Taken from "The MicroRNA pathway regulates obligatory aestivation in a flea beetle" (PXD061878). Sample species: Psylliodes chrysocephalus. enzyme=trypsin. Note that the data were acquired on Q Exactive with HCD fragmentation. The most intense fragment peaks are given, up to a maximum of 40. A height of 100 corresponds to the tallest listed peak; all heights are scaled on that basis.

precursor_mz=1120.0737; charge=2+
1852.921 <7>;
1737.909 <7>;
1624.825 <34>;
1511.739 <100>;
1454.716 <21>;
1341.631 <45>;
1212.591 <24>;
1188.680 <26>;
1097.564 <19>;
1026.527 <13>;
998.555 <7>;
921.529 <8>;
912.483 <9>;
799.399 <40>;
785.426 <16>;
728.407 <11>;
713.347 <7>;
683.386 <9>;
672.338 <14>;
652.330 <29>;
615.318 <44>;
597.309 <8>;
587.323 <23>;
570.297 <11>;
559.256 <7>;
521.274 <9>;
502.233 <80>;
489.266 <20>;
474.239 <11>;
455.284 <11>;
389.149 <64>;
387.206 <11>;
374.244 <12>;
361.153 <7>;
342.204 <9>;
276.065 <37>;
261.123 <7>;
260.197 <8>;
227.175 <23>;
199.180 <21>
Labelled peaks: y2+ +LK = 260.197 | y3+ +N = 374.244 | y4+ +D = 489.266 | y5+ +Y = 652.330 | y6+ +F = 799.399 | y7+ +I = 912.483 | y8+ +N = 1026.527 | y9+ +A = 1097.564 | y10+ +D = 1212.591 | y11+ +E = 1341.631 | y12+ +L = 1454.716 | y13+ +G = 1511.739 | y14+ +L = 1624.825 | y15+ +L = 1737.909 | y16+ +D = 1852.921 | b2+ +LI = 227.175 | b3+ +C[Carbamidomethyl] = 387.206 | b4+ +D = 502.233 | b5+ +L = 615.318 | b6+ +L = 728.407 | b7+ +G = 785.426 | b5-H2O+ = 597.309 | a2+ = 199.180 | a4+ = 474.239 | a5+ = 587.323 | internal-C[Carbamidomethyl]D = 276.065 | internal-DLL = 342.204 | internal-IC[Carbamidomethyl]D = 389.149
Candidate peptides:
#1 LIC[Carbamidomethyl]DLLGLEDANIFYDNLK (very strong)
Mass error: +3.9 ppm; Share of listed intensity explained: 86%; Backbone bonds with an ion: 16 of 18; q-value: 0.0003; Source protein: Saccharopine dehydrogenase (NAD(+), L-glutamate-forming) (PSYICH_LOCUS3870, A0A9P0CQT4); Location: 769-787; Measured neutral mass: 2238.133 Da